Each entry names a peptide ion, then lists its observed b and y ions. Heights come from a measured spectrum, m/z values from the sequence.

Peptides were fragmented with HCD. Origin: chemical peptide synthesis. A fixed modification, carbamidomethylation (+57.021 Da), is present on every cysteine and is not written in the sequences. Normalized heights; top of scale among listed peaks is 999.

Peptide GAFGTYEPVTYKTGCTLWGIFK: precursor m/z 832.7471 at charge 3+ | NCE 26
[129.07, 40] "b2"
[147.11, 40] "y1"
[276.13, 100] "b3"
[294.18, 100] "y2"
[333.16, 60] "b4"
[434.20, 50] "b5"
[464.29, 50] "y4"
[650.37, 60] "y5"
[655.85, 40] "y11++"
[726.31, 40] "b7"
[737.38, 40] "y12++"
[787.91, 80] "y13++"
[837.44, 30] "y14++"
[864.50, 20] "y7"
[885.97, 999] "y15++"
[950.49, 320] "y16++"
[1024.53, 20] "y8"
[1032.02, 410] "y17++"
[1081.55, 70] "y9"
[1082.54, 300] "y18++"
[1102.03, 160] "b20++"
[1111.05, 629] "y19++"
[1175.56, 50] "b21++"
[1182.60, 110] "y10"
[1184.59, 120] "y20++"
[1310.69, 40] "y11"
[1473.76, 20] "y12"
[1574.80, 20] "y13"
[1770.92, 30] "y15"
[1899.97, 20] "y16"

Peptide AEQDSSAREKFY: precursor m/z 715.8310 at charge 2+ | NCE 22
[201.09, 90] "b2"
[329.15, 280] "b3"
[444.17, 110] "b4"
[457.24, 30] "y3"
[531.20, 30] "b5"
[551.76, 260] "y9++"
[586.29, 30] "y4"
[615.79, 400] "y10++"
[625.29, 999] "b11++"
[680.31, 80] "y11++"
[742.39, 50] "y5"
[813.43, 30] "y6"
[845.37, 50] "b8"
[900.46, 70] "y7"
[974.42, 80] "b9"
[987.49, 190] "y8"
[1102.51, 420] "b10"
[1230.57, 60] "y10"

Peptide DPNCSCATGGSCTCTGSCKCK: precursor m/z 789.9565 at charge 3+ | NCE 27
[147.11, 80] "y1"
[213.09, 140] "b2"
[307.14, 150] "y2"
[327.13, 100] "b3"
[487.16, 120] "b4"
[500.70, 60] "y8++"
[574.19, 60] "b5"
[631.24, 80] "y10++"
[674.76, 100] "y11++"
[703.27, 180] "y12++"
[731.78, 390] "y13++"
[734.22, 70] "b6"
[739.32, 200] "y6"
[782.30, 509] "y14++"
[805.26, 70] "b7"
[817.82, 450] "y15++"
[840.37, 170] "y7"
[897.84, 699] "y16++"
[906.31, 70] "b8"
[941.35, 999] "y17++"
[1000.40, 160] "y8"
[1021.37, 659] "y18++"
[1078.39, 440] "y19++"
[1101.45, 200] "y9"

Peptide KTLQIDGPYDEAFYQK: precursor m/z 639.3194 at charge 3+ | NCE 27
[147.11, 230] "y1"
[230.15, 70] "b2"
[236.15, 20] "b4++"
[275.17, 250] "y2"
[293.16, 30] "y4++"
[328.67, 30] "y5++"
[343.23, 110] "b3"
[350.21, 20] "b6++"
[378.72, 90] "b7++"
[427.24, 100] "b8++"
[438.23, 579] "y3"
[450.71, 30] "y7++"
[471.29, 350] "b4"
[508.77, 30] "b9++"
[566.29, 130] "b10++"
[580.77, 480] "y9++"
[584.38, 440] "b5"
[585.30, 779] "y4"
[609.28, 150] "y10++"
[630.81, 120] "b11++"
[656.34, 879] "y5"
[666.33, 60] "b12++"
[699.40, 350] "b6"
[723.33, 30] "y12++"
[739.86, 20] "b13++"
[756.43, 999] "b7"
[785.38, 480] "y6"
[853.48, 20] "b8"
[885.42, 10] "b15++"
[900.41, 819] "y7"
[1016.54, 160] "b9"
[1063.47, 280] "y8"
[1131.57, 150] "b10"
[1160.53, 40] "y9"
[1217.55, 60] "y10"
[1260.61, 40] "b11"
[1331.65, 50] "b12"
[1478.72, 20] "b13"

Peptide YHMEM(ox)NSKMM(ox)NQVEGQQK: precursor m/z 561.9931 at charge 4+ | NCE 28
[147.11, 40] "y1"
[275.17, 60] "y2"
[301.13, 140] "b2"
[344.68, 40] "y6++"
[354.63, 20] "b5++"
[411.65, 10] "b6++"
[432.17, 40] "b3"
[455.17, 40] "b7++"
[460.25, 300] "y4"
[477.18, 160] "b11+++"
[519.87, 200] "b12+++"
[552.89, 10] "b13+++"
[561.21, 40] "b4"
[562.25, 470] "y14+++"
[584.73, 30] "b9++"
[589.29, 999] "y5"
[658.25, 120] "b10++"
[688.36, 320] "y6"
[708.25, 50] "b5"
[715.27, 190] "b11++"
[779.30, 260] "b12++"
[822.29, 20] "b6"
[828.84, 30] "b13++"
[1037.42, 10] "b8"

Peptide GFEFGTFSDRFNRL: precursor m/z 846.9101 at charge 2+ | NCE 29
[205.10, 599] "b2"
[334.14, 400] "b3"
[680.34, 999] "y11++"
[705.42, 599] "y5"
[781.36, 599] "b13++"

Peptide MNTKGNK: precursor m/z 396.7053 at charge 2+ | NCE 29
[147.11, 829] "y1"
[246.09, 339] "b2"
[261.16, 245] "y2"
[318.18, 603] "y3"
[331.19, 283] "y6++"
[446.27, 226] "y4"
[547.32, 829] "y5"
[661.36, 999] "y6"

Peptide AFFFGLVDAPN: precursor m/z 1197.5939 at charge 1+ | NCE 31
[219.11, 360] "b2"
[230.11, 999] "y2"
[301.15, 210] "y3"
[366.18, 569] "b3"
[513.25, 70] "b4"
[570.27, 420] "b5"
[683.36, 470] "b6"
[782.42, 100] "b7"
[897.45, 80] "b8"
[968.49, 40] "b9"